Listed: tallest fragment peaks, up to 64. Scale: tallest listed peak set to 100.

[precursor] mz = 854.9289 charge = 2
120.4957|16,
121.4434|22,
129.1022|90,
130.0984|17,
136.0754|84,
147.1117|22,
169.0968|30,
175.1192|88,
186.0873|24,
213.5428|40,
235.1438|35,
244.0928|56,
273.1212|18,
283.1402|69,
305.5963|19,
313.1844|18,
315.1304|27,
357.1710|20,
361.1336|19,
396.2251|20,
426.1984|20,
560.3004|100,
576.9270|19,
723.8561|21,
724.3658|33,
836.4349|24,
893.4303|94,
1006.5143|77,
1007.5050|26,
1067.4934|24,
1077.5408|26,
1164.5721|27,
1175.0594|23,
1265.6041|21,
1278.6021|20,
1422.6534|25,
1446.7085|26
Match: YVPANSALGFEPC(cam)KR (99%)
Elemental formula: C76H117N21O22S
Calculated monoisotopic mass: 1707.8403 Da
Explained intensity: 54%
Bond coverage: 8 of 14
Measured neutral mass: 1707.843 Da
Identified fragments:
136.0754 imm(Y)
169.0968 internal PA
175.1192 y1
186.0873 internal AN
235.1438 a2
283.1402 internal PAN
560.3004 y4
723.8561 y13^2
893.4303 y7
1006.5143 y8
1077.5408 y9
1164.5721 y10
1278.6021 y11
1446.7085 y13

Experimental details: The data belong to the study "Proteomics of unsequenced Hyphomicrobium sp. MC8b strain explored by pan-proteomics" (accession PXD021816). Origin (species): Hyphomicrobium sp. MC8b. Recorded for this sample: strain: MC8b; material: cells; medium: mineral minimal medium; time: exponential phase; genome: PRJEB40967. enzyme=trypsin. The instrument was Q Exactive HF.